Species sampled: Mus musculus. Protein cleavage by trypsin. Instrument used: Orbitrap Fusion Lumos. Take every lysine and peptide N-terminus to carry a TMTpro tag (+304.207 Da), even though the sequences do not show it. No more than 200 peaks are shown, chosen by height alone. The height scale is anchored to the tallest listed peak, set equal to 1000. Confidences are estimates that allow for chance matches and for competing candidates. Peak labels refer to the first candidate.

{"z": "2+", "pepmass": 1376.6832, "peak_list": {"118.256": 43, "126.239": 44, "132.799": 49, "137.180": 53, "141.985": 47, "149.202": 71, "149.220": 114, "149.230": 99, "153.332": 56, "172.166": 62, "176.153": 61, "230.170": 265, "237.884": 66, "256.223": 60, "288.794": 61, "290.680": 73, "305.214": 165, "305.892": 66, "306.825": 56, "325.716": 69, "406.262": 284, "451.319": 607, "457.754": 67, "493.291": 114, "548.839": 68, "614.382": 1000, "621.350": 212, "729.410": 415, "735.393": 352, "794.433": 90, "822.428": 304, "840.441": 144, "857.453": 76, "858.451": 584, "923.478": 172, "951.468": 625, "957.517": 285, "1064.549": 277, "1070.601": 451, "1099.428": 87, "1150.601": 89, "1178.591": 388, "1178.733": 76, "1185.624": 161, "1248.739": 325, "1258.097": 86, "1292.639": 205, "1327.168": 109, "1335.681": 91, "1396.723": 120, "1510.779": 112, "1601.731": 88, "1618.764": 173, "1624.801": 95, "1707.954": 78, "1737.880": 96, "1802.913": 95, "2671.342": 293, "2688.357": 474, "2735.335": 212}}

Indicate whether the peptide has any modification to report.
Yes. The peptide carries the following: oxidation on M10.

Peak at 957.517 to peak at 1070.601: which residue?
The gap equals 113.084 and corresponds to leucine or isoleucine (L/I), which has a residue mass of 113.084.

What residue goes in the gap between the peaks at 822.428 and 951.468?
The spacing of 129.040 matches glutamate (E), whose residue mass is 129.043.

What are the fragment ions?
305.214 -> cleaved tag | 406.262 -> b1 | 451.319 -> y1 | 493.291 -> b2 | 614.382 -> y2 | 621.350 -> b3 | 729.410 -> y3 | 735.393 -> b4 | 794.433 -> a5 | 822.428 -> b5 | 840.441 -> y4-H2O | 858.451 -> y4 | 923.478 -> a6 | 951.468 -> b6 | 957.517 -> y5 | 1064.549 -> b7 | 1070.601 -> y6 | 1150.601 -> a8 | 1178.591 -> b8 | 1185.624 -> y7 | 1292.639 -> b9 | 1396.723 -> y9-CH4SO | 1618.764 -> b12-CH4SO | 1624.801 -> y11-CH4SO

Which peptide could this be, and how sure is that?
TSQNSELNNM[Oxidation]QDLVEDYK
Match confidence: secure

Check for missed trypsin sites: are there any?
There are none.